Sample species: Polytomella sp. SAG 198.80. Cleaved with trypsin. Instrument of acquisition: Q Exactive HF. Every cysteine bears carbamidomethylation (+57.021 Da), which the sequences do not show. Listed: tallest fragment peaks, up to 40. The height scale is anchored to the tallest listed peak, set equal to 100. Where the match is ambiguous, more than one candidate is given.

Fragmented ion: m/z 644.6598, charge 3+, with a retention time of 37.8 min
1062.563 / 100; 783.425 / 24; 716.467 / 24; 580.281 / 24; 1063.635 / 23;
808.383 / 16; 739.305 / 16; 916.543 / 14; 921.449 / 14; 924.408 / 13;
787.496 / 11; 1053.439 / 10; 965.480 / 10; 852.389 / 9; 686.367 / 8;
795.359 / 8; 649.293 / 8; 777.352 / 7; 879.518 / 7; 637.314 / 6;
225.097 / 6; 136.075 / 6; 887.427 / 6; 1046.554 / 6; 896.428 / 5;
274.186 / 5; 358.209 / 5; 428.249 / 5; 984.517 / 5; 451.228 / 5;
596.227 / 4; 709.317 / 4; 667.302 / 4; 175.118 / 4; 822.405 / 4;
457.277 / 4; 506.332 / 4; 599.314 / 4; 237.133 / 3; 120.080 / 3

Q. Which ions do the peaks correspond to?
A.
506.332 → y4
716.467 → y6
879.518 → y7
237.133 → b2
451.228 → b4
667.302 → b6
795.359 → b7
924.408 → b8
1053.439 → b9
649.293 → b6-H2O
777.352 → b7-H2O
358.209 → internal-PIF
457.277 → internal-PIFV
120.080 → immonium F
136.075 → immonium Y

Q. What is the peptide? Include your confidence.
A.
- HVVDESQEEYPIFVLK - firm